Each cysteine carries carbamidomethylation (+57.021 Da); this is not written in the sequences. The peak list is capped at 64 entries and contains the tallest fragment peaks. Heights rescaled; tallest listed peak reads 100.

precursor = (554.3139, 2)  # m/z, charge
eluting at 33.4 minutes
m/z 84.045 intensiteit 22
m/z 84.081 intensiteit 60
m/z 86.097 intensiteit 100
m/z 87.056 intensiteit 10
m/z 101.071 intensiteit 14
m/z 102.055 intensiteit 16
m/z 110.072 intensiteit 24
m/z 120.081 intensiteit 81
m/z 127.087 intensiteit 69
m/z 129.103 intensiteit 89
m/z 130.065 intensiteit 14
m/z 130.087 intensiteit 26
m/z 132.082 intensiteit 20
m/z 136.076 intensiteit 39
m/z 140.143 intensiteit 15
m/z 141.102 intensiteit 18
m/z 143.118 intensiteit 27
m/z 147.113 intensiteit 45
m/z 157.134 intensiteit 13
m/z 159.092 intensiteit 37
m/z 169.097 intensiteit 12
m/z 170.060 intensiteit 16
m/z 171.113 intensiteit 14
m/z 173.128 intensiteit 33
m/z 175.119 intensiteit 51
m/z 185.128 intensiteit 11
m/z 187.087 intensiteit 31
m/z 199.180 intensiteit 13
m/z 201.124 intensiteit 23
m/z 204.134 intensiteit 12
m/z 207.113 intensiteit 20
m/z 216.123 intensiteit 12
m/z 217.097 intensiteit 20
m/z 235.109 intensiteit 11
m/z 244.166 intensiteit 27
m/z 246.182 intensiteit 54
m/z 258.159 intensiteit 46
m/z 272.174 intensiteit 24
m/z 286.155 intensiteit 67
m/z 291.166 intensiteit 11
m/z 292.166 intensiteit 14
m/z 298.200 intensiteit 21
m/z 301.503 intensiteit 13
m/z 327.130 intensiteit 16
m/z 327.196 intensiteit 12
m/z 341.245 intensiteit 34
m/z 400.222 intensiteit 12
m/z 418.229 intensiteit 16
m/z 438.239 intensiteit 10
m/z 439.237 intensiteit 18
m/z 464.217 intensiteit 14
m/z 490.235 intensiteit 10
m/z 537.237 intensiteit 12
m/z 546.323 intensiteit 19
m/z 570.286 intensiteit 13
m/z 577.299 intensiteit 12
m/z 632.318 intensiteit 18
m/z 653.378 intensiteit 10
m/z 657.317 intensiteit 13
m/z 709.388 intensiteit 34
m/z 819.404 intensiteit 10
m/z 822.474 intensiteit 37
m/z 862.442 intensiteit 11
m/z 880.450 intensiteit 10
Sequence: VWIYKGDVK (confidence 98%)
Molecular formula: C54H82N12O13; Calculated monoisotopic mass: 1106.6124 Da; Mass error: +0.7 ppm; Bonds covered: 6 of 8; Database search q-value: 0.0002; Protein: Small ribosomal subunit protein uS3 (rpsC, A0ABY6ID65); Residues: 199-207; Organism: Streptomyces peucetius; Measured neutral mass: 1106.613 Da; Residues whose order the peaks leave open: V1-W2, G6-D7
Ion assignments:
* 86.097 = imm L/I
* 129.103 = y1-H2O
* 286.155 = b2
* 84.081 = imm K-NH3
* 246.182 = y2
* 258.159 = a2
* 147.113 = y1
* 136.076 = imm Y
* 159.092 = imm W
* 822.474 = y7
* 709.388 = y6
* 130.087 = y1-NH3
* 546.323 = y5
* 418.229 = y4
* 464.217 = YKGD internal
* 400.222 = y4-H2O
* 862.442 = b7

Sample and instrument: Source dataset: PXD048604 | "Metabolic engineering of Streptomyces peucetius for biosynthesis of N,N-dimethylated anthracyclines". organism=Streptomyces peucetius subsp. caesius. The protease here was trypsin. Peptides were fragmented with HCD and the spectra were recorded on Q Exactive HF.